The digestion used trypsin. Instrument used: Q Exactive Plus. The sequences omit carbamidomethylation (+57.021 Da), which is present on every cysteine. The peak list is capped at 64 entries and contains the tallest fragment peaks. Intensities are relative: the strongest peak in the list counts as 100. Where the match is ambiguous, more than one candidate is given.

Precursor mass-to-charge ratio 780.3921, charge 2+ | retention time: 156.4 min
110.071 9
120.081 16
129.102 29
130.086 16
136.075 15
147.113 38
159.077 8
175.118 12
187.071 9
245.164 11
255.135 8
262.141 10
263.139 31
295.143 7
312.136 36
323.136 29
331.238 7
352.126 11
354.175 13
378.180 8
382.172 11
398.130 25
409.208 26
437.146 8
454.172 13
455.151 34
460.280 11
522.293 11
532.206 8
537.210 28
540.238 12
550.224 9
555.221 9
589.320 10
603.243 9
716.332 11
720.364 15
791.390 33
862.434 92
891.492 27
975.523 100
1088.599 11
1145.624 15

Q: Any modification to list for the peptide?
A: No, none to report.

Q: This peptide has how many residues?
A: It has 16 residues.

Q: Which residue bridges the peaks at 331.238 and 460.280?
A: Difference 129.042, in line with glutamate (E) (residue mass 129.043).

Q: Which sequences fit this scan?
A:
#1 GEGGNGLLAAMEEAIK (confident, 99%)

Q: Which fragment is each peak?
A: y1 = 147.113; y3 = 331.238; y4 = 460.280; y5 = 589.320; y6 = 720.364; y7 = 791.390; y8 = 862.434; y9 = 975.523; y10 = 1088.599; y11 = 1145.624; b2 = 187.071; y1-H2O = 129.102; y1-NH3 = 130.086; b5-NH3 = 398.130; b6-H2O = 454.172; b6-NH3 = 455.151; a2 = 159.077

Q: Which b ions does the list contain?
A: b2.

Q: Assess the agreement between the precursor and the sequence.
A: By calculation the m/z is 780.3903, which means an error of +2.3 ppm.